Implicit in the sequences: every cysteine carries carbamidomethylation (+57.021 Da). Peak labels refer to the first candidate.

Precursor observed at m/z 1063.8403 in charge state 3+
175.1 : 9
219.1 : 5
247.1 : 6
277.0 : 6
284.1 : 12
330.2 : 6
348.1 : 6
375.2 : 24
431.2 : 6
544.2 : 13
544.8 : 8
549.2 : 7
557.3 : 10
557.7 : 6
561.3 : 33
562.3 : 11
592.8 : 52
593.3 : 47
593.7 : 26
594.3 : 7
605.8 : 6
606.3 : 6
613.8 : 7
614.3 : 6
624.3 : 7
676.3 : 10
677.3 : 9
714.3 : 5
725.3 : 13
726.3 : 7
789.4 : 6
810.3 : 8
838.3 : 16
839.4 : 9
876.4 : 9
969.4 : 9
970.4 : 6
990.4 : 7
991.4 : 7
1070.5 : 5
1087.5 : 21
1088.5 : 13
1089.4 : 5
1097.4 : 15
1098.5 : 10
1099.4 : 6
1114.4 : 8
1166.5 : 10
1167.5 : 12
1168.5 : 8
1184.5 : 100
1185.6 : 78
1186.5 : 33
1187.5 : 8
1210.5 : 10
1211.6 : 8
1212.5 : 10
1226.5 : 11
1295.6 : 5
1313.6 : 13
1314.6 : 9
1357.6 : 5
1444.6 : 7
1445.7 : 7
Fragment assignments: 175.1 -> y1+; 375.2 -> y3+; 561.3 -> y5+; 676.3 -> y6+; 789.4 -> y7+; 876.4 -> y8+; 1087.5 -> y10+; 1184.5 -> y11+; 592.8 -> y11++; 1313.6 -> y12+; 247.1 -> b2+; 725.3 -> b6+; 838.3 -> b7+; 969.4 -> b8+; 1097.4 -> b9+; 549.2 -> b9++; 1210.5 -> b10+; 605.8 -> b10++; 1357.6 -> b11+; 1444.6 -> b12+; 1070.5 -> y10-NH3+; 1166.5 -> y11-H2O+; 1295.6 -> y12-H2O+; 219.1 -> a2+; 810.3 -> a7+; 544.2 -> y5-NH3+ or y10++; 1167.5 -> y11-NH3+ or y21-H2O++; 562.3 -> y5+ 13C; 726.3 -> b6+ 13C; 839.4 -> b7+ 13C; 970.4 -> b8+ 13C; 1088.5 -> y10+ 13C; 1098.5 -> b9+ 13C; 1185.6 -> y11+ 13C; 1211.6 -> b10+ 13C; 1314.6 -> y12+ 13C; 1445.7 -> b12+ 13C
Putative peptide: DMVQNHLMQLFSLTAM(ox)EPPNSLDADSIR
Posterior probability: 0.98
Mods: oxidation on M16 | Share of listed intensity explained: 68% | Protein match: Glucose-6-phosphate 1-dehydrogenase (zwf, Q118F3) | Location: 254-281 | Taxon: Trichodesmium erythraeum | Measured neutral mass: 3188.499 Da

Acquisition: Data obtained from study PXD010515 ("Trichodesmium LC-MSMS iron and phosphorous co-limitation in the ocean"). The specimen is from Trichodesmium erythraeum IMS101. Sample details: strain: IMS101. Digested with trypsin. The peptides were measured on Orbitrap Fusion. MS2 resolution: low (0.5 m/z tolerance).